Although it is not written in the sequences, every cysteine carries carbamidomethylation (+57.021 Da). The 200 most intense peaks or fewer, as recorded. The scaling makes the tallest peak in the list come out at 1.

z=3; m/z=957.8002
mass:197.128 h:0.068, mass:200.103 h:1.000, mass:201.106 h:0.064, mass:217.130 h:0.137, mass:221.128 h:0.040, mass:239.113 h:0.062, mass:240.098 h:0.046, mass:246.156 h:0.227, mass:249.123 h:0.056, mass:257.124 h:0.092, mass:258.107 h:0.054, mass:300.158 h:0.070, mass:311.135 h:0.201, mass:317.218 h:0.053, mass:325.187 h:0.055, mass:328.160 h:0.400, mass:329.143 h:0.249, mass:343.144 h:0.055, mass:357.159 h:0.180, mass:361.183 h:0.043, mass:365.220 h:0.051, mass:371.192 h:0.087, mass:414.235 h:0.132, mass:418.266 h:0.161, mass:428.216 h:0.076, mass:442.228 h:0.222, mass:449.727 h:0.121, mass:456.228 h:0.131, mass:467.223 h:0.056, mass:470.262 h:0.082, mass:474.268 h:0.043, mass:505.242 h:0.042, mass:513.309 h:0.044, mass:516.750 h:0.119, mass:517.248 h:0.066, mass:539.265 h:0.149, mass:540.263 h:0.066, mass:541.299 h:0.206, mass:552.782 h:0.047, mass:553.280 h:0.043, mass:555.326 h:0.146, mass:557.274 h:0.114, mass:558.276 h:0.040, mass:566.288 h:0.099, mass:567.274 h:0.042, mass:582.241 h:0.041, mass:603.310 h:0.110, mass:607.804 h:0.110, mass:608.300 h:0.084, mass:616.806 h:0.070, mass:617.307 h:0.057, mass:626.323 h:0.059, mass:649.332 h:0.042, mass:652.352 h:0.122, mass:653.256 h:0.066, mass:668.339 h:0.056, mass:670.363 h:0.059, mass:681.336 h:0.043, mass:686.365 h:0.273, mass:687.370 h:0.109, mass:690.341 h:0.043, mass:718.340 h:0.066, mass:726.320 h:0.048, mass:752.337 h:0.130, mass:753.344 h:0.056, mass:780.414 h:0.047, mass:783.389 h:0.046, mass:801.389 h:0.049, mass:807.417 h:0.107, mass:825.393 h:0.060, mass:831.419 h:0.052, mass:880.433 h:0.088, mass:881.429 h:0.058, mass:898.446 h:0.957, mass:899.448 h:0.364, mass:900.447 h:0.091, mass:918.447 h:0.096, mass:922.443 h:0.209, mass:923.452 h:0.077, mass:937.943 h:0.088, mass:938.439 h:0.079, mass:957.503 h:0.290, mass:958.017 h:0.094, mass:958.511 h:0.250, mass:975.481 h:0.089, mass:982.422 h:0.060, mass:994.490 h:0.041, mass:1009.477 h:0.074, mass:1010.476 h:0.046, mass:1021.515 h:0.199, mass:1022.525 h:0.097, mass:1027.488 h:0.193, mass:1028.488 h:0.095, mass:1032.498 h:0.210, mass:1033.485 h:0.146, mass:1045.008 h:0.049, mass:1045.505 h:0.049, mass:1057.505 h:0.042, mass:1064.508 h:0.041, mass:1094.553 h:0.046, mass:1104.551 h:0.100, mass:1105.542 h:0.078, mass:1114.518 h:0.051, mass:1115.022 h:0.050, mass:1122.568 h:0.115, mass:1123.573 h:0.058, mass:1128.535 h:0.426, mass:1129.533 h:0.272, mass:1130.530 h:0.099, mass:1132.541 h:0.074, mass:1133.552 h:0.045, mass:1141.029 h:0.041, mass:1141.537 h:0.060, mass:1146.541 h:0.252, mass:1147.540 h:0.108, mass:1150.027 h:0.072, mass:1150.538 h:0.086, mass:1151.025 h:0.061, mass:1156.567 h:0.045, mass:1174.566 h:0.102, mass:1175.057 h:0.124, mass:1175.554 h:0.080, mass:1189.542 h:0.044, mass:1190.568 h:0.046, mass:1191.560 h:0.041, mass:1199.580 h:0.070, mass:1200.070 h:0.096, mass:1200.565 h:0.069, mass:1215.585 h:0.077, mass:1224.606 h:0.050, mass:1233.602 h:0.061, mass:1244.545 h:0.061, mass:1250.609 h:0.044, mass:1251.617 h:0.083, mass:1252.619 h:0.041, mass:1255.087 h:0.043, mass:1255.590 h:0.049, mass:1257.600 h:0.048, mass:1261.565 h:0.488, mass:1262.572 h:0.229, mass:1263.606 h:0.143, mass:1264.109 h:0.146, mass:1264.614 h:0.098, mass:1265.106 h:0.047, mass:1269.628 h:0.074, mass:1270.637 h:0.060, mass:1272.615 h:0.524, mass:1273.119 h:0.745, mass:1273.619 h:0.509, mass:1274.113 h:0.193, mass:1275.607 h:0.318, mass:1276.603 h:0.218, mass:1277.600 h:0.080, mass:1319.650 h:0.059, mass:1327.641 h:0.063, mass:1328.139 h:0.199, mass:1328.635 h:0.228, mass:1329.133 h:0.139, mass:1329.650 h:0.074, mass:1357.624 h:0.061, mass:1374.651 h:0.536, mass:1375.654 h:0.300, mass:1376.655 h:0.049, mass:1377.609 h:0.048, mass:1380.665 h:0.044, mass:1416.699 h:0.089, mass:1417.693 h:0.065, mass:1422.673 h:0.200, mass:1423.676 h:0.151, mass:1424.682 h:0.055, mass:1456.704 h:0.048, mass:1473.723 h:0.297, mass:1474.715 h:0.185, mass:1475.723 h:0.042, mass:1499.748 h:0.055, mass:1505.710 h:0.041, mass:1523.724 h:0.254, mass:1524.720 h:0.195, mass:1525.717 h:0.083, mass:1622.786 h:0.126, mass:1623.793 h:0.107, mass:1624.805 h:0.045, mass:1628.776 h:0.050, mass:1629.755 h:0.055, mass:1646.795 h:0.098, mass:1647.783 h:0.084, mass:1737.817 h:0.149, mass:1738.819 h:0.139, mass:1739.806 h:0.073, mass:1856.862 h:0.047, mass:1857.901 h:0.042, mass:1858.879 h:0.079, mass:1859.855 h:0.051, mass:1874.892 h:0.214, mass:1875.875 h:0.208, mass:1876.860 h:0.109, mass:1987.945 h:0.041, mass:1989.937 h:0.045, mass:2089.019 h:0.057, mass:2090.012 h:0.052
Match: AQQPVCVTIHDVTFFTEPDMHTAVK
Reliability: 0.99
Formula: C127H195N33O39S2
Monoisotopic mass: 2870.3731 Da
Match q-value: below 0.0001
Protein: Glycosyl transferase (FRAAL1253, Q0RRA6)
Residues: 98-122
Organism: Frankia alni
Precursor neutral mass: 2870.379 Da
Peak identities: {"197.128": "internal PV", "200.103": "b2", "201.106": "b2 isotope", "221.128": "internal TF-CO", "239.113": "internal HT", "249.123": "internal TF", "257.124": "internal QQ", "311.135": "b3-NH3", "317.218": "y3", "325.187": "internal QPV", "328.160": "b3", "357.159": "internal PVC", "418.266": "y4", "449.727": "y8^2+", "456.228": "internal PVCV", "467.223": "internal TIHD", "505.242": "y9-H2O^2+", "555.326": "y5", "557.274": "internal PVCVT", "558.276": "internal PVCVT isotope", "670.363": "internal PVCVTI", "686.365": "y6", "687.370": "y6 isotope", "783.389": "b7", "801.389": "y7", "880.433": "y8-H2O", "881.429": "y8-H2O isotope", "898.446": "y8", "899.448": "y8 isotope", "900.447": "y8 2nd isotope", "937.943": "y16^2+", "938.439": "y16^2+ isotope", "994.490": "y17^2+", "1009.477": "y9-H2O", "1010.476": "y9-H2O isotope", "1027.488": "y9", "1028.488": "y9 isotope", "1045.008": "y18^2+", "1045.505": "y18^2+ isotope", "1094.553": "y19^2+", "1128.535": "y10", "1129.533": "y10 isotope", "1130.530": "y10 2nd isotope", "1150.027": "b20-H2O^2+", "1150.538": "b20-H2O^2+ isotope", "1174.566": "y20^2+", "1215.585": "y21-NH3^2+", "1257.600": "y11-H2O", "1263.606": "y22-H2O^2+", "1264.109": "y22-H2O^2+ isotope", "1264.614": "y22-H2O^2+ 2nd isotope", "1265.106": "y22-H2O^2+ 3rd isotope", "1272.615": "y22^2+", "1273.119": "y22^2+ isotope", "1273.619": "y22^2+ 2nd isotope", "1274.113": "y22^2+ 3rd isotope", "1275.607": "y11", "1276.603": "y11 isotope", "1277.600": "y11 2nd isotope", "1327.641": "y23-H2O^2+", "1328.139": "y23-NH3^2+", "1328.635": "y23-NH3^2+ isotope", "1329.133": "y23-NH3^2+ 2nd isotope", "1422.673": "y12", "1423.676": "y12 isotope", "1424.682": "y12 2nd isotope", "1505.710": "y13-H2O", "1523.724": "y13", "1524.720": "y13 isotope", "1525.717": "y13 2nd isotope", "1622.786": "y14", "1623.793": "y14 isotope", "1624.805": "y14 2nd isotope", "1737.817": "y15", "1738.819": "y15 isotope", "1856.862": "y16-H2O", "1874.892": "y16", "1987.945": "y17", "2089.019": "y18", "2090.012": "y18 isotope"}

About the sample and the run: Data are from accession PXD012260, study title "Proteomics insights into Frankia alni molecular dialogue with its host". The analysed material came from Frankia alni ACN14a. Sample conditions: strain: ACN14a. Cleavage enzyme: trypsin. Spectrometer: Q Exactive.